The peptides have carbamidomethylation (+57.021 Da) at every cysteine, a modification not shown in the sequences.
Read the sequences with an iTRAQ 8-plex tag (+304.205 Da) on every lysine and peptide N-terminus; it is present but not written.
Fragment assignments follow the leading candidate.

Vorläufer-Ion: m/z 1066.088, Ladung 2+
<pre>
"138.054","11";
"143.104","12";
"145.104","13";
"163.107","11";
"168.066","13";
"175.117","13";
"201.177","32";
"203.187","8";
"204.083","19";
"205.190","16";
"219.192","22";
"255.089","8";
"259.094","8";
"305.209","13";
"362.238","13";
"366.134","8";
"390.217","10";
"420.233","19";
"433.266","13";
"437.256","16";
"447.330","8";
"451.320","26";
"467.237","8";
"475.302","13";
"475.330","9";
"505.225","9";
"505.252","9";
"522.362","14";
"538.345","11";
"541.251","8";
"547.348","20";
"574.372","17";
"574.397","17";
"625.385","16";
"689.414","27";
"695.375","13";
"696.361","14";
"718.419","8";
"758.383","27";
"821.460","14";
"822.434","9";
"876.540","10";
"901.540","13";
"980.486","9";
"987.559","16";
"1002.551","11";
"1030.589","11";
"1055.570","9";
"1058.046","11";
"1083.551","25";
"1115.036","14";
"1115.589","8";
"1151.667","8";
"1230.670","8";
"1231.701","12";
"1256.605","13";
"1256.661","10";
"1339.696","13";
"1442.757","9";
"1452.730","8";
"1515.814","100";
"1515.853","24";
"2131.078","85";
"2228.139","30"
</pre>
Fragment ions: 451.32 y1, 538.35 y2, 625.39 y3, 901.54 y5, 1030.59 y6, 1442.76 y10, 362.24 b1, 574.40 b3, 689.41 b4, 1002.55 b7, 1230.67 b9, 447.33 a2
Best candidate: GLVDAQNVEYLSSK [0.99]
PTMs: only the fixed ones; Calculated monoisotopic mass: 2130.1782 Da; Share of listed intensity explained: 17%; Backbone bonds with an ion: 9 of 13; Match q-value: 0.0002

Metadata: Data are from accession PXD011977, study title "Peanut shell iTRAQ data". Sampled organism(s): Arachis hypogaea. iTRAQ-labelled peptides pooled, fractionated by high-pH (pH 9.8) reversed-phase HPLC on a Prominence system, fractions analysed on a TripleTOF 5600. Sample conditions: run type: fraction series; material: shell; extract: high-pH reversed-phase peptide fraction; itraq channels: mixed treatment conditions. Digestion protease: trypsin. Data acquired on TripleTOF 5600.